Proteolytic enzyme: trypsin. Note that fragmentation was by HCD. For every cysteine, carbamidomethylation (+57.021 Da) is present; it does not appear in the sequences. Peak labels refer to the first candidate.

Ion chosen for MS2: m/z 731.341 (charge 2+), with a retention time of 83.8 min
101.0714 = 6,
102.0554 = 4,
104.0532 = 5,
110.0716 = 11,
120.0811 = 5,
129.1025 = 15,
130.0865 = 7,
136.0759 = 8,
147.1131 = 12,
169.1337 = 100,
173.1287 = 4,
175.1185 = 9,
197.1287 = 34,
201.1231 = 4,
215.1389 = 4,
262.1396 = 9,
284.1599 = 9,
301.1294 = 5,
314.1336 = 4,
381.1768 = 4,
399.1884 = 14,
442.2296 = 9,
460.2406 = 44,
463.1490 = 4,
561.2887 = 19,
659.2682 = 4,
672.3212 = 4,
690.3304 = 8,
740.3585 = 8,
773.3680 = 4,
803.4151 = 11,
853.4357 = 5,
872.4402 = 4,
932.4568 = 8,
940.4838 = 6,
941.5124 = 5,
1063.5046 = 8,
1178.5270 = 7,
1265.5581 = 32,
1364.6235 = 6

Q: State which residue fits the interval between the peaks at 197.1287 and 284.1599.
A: Delta = 87.0312; match: serine (S) (residue mass 87.0320).

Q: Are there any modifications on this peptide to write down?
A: No reportable modification.

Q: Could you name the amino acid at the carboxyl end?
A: The residue is lysine (K).

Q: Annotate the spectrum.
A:
ion	m/z
y1	147.1131
y2	262.1396
y4	460.2406
y5	561.2887
y6	690.3304
y7	803.4151
y8	932.4568
y9	1063.5046
y10	1178.5270
y11	1265.5581
y12	1364.6235
b2	197.1287
b3	284.1599
b4	399.1884
b6	659.2682
y1-H2O	129.1025
y1-NH3	130.0865
y4-H2O	442.2296
y6-H2O	672.3212
b4-H2O	381.1768
a2	169.1337
internal-PTD	314.1336
internal-SDME	463.1490
Imm-E	102.0554
Imm-M	104.0532

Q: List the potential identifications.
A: PVSDMELETPTDK - 99%